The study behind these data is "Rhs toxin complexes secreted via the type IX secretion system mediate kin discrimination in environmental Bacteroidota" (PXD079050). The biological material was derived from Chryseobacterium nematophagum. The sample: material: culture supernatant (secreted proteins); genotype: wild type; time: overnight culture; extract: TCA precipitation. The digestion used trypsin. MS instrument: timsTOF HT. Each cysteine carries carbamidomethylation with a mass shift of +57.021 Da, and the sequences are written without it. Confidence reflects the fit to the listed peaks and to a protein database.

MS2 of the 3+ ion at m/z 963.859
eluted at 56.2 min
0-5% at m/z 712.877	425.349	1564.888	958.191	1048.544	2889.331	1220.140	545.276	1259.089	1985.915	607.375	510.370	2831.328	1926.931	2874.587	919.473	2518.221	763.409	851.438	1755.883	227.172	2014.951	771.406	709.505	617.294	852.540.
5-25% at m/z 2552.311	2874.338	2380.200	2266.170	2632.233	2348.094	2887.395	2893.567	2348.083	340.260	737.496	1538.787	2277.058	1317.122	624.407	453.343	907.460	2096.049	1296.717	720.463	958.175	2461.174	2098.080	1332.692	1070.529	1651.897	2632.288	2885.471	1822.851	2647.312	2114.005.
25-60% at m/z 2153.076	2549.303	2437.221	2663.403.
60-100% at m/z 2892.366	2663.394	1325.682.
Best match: IIILGNLGGSNWINVPNN(+0.98)GRVEVGPTGK, 0.30; IIILGNLGGSNWINVPN(+0.98)NGRVEVGPTGK, 0.10; anything else, 0.60
Observed mass: 2888.555 Da
Peak labels (top candidate):
1325.682,y13
712.877,y14^2
1538.787,y15
1651.897,y16
919.473,y17^2
2096.049,y20
1048.544,y20^2
2153.076,y21
2266.170,y22
2380.200,y23
2437.221,y24
2663.394,y26
227.172,b2
340.260,b3
453.343,b4
510.370,b5
624.407,b6
737.496,b7
1564.888,b15
607.375,b6-NH3
720.463,b7-NH3
425.349,a4
958.175,precursor-NH3^3